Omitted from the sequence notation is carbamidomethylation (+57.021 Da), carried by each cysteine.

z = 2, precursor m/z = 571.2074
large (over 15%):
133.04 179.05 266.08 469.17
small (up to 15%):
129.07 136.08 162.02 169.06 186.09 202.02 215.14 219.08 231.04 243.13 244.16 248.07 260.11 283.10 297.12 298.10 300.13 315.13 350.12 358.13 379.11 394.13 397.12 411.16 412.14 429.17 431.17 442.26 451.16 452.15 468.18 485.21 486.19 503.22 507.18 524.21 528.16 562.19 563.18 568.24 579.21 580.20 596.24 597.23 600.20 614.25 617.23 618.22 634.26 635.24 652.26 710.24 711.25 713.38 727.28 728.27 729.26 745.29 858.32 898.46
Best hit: QGENGQMMSC
P(correct): 0.99
Modified residues: only the fixed ones
Theoretical neutral mass: 1140.3998 Da
Intensity explained: 74%
Cleavages seen: 8 of 9
Protein match: Fibronectin (FN1, P02751)
Species: Homo sapiens
Neutral mass: 1140.400 Da
Order taken from the database: Q1-G2
Identified fragments: Imm-C(cam) 133.04, b2-NH3 169.06, y1 179.05, b2 186.09, internal MS 219.08, y2-H2O 248.07, internal QM 260.11, y2 266.08, b3-H2O 297.12, b3-NH3 298.10, internal NGQ 300.13, b3 315.13, internal MMS 350.12, internal GENG 358.13, y3-H2O 379.11, y3 397.12, b4-H2O 411.16, b4-NH3 412.14, b4 429.17, internal NGQM 431.17, b5-H2O 468.18, b5-NH3 469.17, b5 486.19, y4 528.16, b6-H2O 596.24, b6-NH3 597.23, b6 614.25, b7-H2O 727.28, b7-NH3 728.27, b7 745.29, b8-H2O 858.32

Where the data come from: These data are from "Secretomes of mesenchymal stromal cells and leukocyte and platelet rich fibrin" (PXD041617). Organism(s): Homo sapiens. Sample conditions: material: L-PRF conditioned medium; extract: conditioned medium, 3 kDa ultrafiltration. The protein sample was treated with trypsin for digestion. Setup: LTQ Orbitrap Elite, HCD.